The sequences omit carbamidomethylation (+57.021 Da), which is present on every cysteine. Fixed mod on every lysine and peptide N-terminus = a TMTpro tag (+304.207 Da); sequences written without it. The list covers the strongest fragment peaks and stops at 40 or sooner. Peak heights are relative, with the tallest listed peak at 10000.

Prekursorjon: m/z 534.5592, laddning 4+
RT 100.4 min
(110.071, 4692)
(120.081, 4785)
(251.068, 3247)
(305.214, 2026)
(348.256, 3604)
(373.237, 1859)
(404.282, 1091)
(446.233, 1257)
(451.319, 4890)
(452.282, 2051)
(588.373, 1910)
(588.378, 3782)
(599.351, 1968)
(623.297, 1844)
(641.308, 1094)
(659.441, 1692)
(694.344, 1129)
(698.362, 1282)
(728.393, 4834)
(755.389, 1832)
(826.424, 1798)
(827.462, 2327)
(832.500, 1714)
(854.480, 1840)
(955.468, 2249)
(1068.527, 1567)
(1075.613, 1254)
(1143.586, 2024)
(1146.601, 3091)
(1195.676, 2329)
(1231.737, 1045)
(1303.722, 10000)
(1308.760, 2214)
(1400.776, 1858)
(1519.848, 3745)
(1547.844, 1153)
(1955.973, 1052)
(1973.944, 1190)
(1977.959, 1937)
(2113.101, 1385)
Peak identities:
* 451.319 = y(1) +K
* 588.378 = y(2) +H
* 832.500 = y(4) +PF
* 1195.676 = y(7) +LID[Cation:Na]
* 1308.760 = y(8) +I
* 452.282 = b(1) +F
* 599.351 = b(2) +F
* 728.393 = b(3) +E
* 827.462 = b(4) +V
* 1303.722 = b(8)
* 1400.776 = b(9) +P
* 1547.844 = b(10) +F
* 1519.848 = y(10)-NH3
* 110.071 = H immonium
* 120.081 = F immonium
* 305.214 = intact tag
Leading candidate: FFEVILIDPFHK with a sodium ion in place of a proton (+21.982 Da) (unlocalised) [fairly high, 90%]
Neutral mass: 2134.208 Da

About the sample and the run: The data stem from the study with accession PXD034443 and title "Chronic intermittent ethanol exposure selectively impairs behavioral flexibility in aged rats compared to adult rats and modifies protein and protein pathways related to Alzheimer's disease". Sample: Rattus norvegicus. The sample: material: hippocampus; time: aged (70 weeks old at start); tmt mix: ethanol gavage and water gavage rats; fraction: 21. Proteins were digested with trypsin. MS used: Q Exactive HF.